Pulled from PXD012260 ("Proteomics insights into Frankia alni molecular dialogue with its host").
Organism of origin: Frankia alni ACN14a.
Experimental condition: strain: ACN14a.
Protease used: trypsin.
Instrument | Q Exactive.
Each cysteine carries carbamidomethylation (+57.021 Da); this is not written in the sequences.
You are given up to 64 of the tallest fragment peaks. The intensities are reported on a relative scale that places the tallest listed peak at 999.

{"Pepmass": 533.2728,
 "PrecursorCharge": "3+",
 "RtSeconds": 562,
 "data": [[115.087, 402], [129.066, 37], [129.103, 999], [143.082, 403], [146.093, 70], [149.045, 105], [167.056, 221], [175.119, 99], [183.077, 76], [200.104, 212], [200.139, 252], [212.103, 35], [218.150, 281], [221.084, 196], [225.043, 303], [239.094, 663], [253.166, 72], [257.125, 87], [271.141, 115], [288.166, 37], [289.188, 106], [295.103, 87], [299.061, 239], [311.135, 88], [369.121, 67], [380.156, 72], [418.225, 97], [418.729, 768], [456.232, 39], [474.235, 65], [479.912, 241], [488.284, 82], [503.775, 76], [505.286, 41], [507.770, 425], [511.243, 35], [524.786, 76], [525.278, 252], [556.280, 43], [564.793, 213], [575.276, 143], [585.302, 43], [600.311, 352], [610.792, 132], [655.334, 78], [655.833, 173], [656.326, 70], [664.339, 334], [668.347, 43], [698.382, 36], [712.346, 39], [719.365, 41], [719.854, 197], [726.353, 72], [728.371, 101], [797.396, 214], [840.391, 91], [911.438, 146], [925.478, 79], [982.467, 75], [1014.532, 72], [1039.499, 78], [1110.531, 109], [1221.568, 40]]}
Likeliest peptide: AAQQANPARSDAQAKA
Conf.: 0.99
Other contenders: -
Chemical formula: C64H108N24O24 | Calculated mass: 1596.7968 Da | Precursor error: -0.2 ppm | Intensity explained: 36% | Cleavages seen: 8 of 15 | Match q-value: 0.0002 | Source protein: Catalase (katA, Q0RKZ4) | Residues: 498-513 | Order not fixed by the main ion series: P7-D11, A12-Q13, K15-A16
Explained peaks:
a2	115.087
b2	143.082
y2-H2O	200.139
y2	218.150
b3	271.141
y3	289.188
y5	488.284
y10 2+	507.770
y11-NH3 2+	556.280
y11 2+	564.793
y6-H2O	585.302
y12 2+	600.311
y13-H2O 2+	655.334
y13-NH3 2+	655.833
y13 2+	664.339
y14-H2O 2+	719.365
y14-NH3 2+	719.854
y14 2+	728.371
y10	1014.532
b11	1110.531